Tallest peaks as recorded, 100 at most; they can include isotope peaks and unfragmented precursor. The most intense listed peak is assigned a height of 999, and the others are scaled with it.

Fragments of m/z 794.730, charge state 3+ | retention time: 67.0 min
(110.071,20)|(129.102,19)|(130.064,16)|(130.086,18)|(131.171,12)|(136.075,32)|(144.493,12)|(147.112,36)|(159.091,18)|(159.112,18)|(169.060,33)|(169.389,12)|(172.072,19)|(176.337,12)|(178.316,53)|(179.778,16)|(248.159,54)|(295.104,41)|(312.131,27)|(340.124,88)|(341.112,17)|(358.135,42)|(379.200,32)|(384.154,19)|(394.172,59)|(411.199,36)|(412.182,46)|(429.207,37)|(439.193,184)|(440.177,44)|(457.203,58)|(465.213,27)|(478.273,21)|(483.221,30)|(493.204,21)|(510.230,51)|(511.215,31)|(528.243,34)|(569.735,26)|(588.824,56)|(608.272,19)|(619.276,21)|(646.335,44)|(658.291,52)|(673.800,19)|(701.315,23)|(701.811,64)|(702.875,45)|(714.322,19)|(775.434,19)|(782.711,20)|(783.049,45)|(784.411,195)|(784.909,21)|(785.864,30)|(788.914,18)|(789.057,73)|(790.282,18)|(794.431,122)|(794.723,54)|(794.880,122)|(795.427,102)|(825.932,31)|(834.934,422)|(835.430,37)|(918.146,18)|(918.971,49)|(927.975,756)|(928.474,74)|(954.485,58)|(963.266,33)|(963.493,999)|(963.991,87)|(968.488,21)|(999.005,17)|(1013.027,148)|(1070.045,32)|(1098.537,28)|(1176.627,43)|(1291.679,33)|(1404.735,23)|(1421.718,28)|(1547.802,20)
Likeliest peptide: EGGNVAWTYLDSTGRPTVVMTK
How sure: confident, 99%
Competing matches: nothing close
Theoretical neutral mass: 2381.1685 Da
Neutral mass: 2381.168 Da
Residues the ladder does not order: E1-G3, S12-R15, P16-V18
Assigned peaks: {"129.102": "y1-H2O", "130.086": "y1-NH3", "136.075": "immonium Y", "147.112": "y1", "159.091": "immonium W", "169.060": "b2-H2O", "172.072": "GN internal", "248.159": "y2", "340.124": "b4-H2O", "341.112": "b4-NH3", "358.135": "b4", "379.200": "y3", "429.207": "a5", "439.193": "b5-H2O", "440.177": "b5-NH3", "457.203": "b5", "478.273": "y4", "510.230": "b6-H2O", "511.215": "b6-NH3", "528.243": "b6", "588.824": "y11^2", "646.335": "y12^2", "702.875": "y13^2", "714.322": "b7", "775.434": "y7", "784.411": "y14^2", "784.909": "y14^2 M+1", "789.057": "precursor-NH3^3", "794.723": "precursor^3", "825.932": "y15-H2O^2", "834.934": "y15^2", "835.430": "y15^2 M+1", "918.971": "y16-H2O^2", "927.975": "y16^2", "928.474": "y16^2 M+1", "954.485": "y17-H2O^2", "963.493": "y17^2", "963.991": "y17^2 M+1", "1013.027": "y18^2", "1070.045": "y19^2", "1176.627": "y11", "1291.679": "y12", "1404.735": "y13"}

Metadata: Organisms in this study: Yarrowia lipolytica and Rhodotorula toruloides. Recorded for this sample: strain: IFO0880; material: cells; method: label-free data-dependent acquisition, Orbitrap Fusion Lumos. Peptides were generated by digestion with trypsin. Fragmentation was carried out by HCD.